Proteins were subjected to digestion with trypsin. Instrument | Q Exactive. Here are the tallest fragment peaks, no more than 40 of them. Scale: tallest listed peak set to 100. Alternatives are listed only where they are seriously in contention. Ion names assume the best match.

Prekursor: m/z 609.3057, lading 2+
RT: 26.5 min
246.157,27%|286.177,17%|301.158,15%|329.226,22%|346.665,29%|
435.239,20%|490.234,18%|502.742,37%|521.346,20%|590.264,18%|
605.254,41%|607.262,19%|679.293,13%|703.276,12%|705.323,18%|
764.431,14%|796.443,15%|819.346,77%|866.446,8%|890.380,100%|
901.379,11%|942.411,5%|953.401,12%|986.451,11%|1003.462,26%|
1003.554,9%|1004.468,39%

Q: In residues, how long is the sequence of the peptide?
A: 11 residues long.

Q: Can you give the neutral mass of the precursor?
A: First m/z − 1.00728, then × 2: 1216.597 Da.

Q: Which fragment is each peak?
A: 246.157 is y2 +AR, 490.234 is y4 +DE, 605.254 is y5 +D, 819.346 is y7 +DV, 890.380 is y8 +A, 1003.462 is y9 +L, 986.451 is y9-NH3

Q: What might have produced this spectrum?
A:
  TILADVDDEAR: 99%